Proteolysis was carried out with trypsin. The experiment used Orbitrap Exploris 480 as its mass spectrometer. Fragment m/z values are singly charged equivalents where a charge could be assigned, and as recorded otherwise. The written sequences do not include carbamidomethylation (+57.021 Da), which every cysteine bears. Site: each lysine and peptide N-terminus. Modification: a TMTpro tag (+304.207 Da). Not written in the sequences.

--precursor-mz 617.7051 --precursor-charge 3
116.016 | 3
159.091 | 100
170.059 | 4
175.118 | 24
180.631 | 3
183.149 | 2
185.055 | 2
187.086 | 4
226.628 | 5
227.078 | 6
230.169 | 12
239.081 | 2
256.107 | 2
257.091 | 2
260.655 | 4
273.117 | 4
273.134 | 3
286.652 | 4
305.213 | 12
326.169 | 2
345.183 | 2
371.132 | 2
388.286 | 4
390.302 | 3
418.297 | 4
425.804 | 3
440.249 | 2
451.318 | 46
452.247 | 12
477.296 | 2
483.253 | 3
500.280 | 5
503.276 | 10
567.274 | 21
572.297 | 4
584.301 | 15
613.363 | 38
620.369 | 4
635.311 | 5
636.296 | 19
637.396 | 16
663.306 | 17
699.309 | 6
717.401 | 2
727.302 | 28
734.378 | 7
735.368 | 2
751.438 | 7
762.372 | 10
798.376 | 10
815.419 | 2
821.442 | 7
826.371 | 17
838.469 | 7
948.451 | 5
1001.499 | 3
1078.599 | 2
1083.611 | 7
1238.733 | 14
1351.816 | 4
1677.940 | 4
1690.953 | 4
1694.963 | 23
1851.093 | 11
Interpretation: IKWSDLPLDR (very high)
Formula: C73[13C]14H141N17[15N]4O22 | Theoretical neutral mass: 1850.0911 Da | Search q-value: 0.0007 | Neutral mass: 1850.093 Da | Order taken from the database: S4-D5, P7-D9
Labelled peaks:
175.118 y1
500.280 y4
613.363 y5
815.419 y7
1001.499 y8
717.401 y9²⁺
418.297 b1
425.804 b2²⁺
1238.733 b5
1351.816 b6
273.117 y2-NH3
483.253 y4-NH3
390.302 a1
1851.093 p
326.169 DLP internal
821.442 KWSD internal
159.091 immonium W
305.213 intact tag